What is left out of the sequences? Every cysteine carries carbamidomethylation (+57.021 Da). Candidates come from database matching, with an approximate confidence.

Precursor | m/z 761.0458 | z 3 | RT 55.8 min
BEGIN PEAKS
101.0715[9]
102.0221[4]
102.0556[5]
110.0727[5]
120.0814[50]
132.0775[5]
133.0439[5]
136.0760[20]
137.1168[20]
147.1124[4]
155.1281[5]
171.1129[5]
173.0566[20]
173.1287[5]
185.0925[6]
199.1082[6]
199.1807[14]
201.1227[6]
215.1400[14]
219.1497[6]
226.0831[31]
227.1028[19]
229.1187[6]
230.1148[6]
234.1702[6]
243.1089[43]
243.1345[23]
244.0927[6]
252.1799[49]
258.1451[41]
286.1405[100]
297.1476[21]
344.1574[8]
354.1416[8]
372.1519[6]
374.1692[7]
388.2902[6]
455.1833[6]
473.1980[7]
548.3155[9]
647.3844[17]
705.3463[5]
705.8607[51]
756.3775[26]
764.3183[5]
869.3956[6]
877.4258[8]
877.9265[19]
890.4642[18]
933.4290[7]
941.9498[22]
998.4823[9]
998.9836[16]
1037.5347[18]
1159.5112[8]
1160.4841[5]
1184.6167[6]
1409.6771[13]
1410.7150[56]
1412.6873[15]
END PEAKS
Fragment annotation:
- 155.1281: y1+
- 252.1799: y2+
- 388.2902: y3+
- 548.3155: y4+
- 647.3844: y5+
- 890.4642: y7+
- 1037.5347: y8+
- 1184.6167: y9+
- 1410.7150: y11+
- 705.8607: y11++
- 756.3775: y12++
- 877.4258: y14++
- 941.9498: y15++
- 998.4823: y16++
- 173.0566: b2+
- 286.1405: b3+
- 137.1168: y1-H2O+
- 234.1702: y2-H2O+
- 933.4290: y15-NH3++
- 258.1451: a3+
- 171.1129: GL internal
- 199.1082: TP internal
- 215.1400: LE-CO internal
- 226.0831: EN-H2O internal
- 227.1028: PE internal
- 230.1148: QT internal
- 243.1089: NQ internal
- 243.1345: LE internal
- 244.0927: EN internal
- 297.1476: CK[Label:13C(6)15N(2)] internal
- 344.1574: NQT internal
- 354.1416: ENQ-H2O internal
- 372.1519: ENQ internal
- 374.1692: PEF internal
- 473.1980: ENQT internal
- 101.0715: imm. Q
- 102.0556: imm. E
- 120.0814: imm. F
- 133.0439: imm. C(cam)
- 998.9836: y16++ 13C
Best match: DGLLENQTPEFFQDVCK[Label:13C(6)15N(2)]PK[Label:13C(6)15N(2)]
Confidence in the match: 99%
Modified residues: a heavy SILAC label on K17 and a heavy SILAC label on K19 | Molecular formula: C88[13C]12H153N21[15N]4O33S | Monoisotopic mass: 2280.1067 Da | Error: +3.9 ppm | Source protein: Fatty acid synthase (FASN, P49327) | Neutral mass: 2280.116 Da | Order not fixed by the main ion series: D1-G2, N6-Q7, P9-E10, Q13-D14

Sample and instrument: Recorded for this sample: organism: Homo sapiens; hepatitis C virus; strain: Huh7.5; material: cell lysate streptavidin pull-down; extract: biotinylated proteins, streptavidin enrichment, in-gel trypsin digest. Digestion was done with trypsin. Fragment spectra were generated by HCD and measured on Q Exactive.